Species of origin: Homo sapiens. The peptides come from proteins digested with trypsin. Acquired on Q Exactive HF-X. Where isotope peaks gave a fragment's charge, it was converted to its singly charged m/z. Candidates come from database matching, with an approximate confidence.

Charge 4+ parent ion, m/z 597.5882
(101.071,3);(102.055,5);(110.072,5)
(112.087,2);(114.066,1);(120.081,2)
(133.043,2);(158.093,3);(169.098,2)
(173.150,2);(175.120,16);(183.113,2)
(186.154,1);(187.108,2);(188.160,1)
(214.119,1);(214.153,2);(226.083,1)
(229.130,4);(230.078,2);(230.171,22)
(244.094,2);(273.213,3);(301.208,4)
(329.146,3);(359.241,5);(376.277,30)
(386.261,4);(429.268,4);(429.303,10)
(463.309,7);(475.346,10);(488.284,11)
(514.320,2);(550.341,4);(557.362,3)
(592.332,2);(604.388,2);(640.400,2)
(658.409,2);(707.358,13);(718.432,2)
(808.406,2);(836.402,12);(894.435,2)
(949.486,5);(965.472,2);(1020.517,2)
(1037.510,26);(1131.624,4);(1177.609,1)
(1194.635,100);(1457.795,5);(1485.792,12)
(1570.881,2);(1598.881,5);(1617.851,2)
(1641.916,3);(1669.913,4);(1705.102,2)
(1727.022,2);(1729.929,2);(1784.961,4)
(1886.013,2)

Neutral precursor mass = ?
2386.324 Da, the result of (m/z minus 1.00728) times 4.

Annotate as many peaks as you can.
y(1) +K[TMT6plex] at 376.277 | y(2) +V at 475.346 | y(3) +E at 604.388 | y(4) +N at 718.432 | y(13) at 1729.929 | b(2) +AK[TMT6plex] at 429.303 | b(3) +Q at 557.362 | b(4) +T at 658.409 | b(11) at 1485.792 | b(12) +L at 1598.881 | b(13) +A at 1669.913 | b(4)-18 at 640.400 | a(11) at 1457.795 | a(12) at 1570.881 | a(13) at 1641.916 | Imm-Q at 101.071 | Imm-E at 102.055 | Imm-R-17 at 112.087 | cleaved tag at 230.171

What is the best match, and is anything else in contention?
AK[TMT6plex]QTLENERGELANEVK[TMT6plex]
Estimated confidence: very high
Close rivals: nothing close